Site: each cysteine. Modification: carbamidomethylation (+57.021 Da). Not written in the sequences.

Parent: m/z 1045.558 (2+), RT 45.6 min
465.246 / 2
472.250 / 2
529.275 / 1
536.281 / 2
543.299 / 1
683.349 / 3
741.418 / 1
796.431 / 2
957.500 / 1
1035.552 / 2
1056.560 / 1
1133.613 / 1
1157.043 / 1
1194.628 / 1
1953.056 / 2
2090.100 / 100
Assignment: HDVIAFLTHVSEIVGPEAR, probable, 90%
Modifications: none
Elemental formula: C94H148N26O28
Intensity explained: 95%
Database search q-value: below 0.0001
Protein match: Adenylosuccinate lyase (CCNA_02572, A0A0H3CCG5)
Protein's organism: Caulobacter vibrioides
Order not fixed by the main ion series: D2-I4, T8-H9, S11-E12, I13-V14, P16-R19
Ion assignments: 465.246 [b4]; 472.250 [y4]; 529.275 [y5]; 536.281 [b5]; 683.349 [b6]; 741.418 [y7]; 796.431 [b7]; 957.500 [y9]; 1056.560 [y10]; 1133.613 [b10]; 1953.056 [y18]; 2090.100 [p]

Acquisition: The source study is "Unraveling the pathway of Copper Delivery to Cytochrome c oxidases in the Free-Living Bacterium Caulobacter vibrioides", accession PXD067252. Sample from Caulobacter vibrioides NA1000. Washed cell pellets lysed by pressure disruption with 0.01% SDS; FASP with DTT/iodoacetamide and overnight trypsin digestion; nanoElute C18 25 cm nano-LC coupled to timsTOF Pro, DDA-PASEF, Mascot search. The digest was prepared with trypsin. The instrument in this experiment was timsTOF Pro.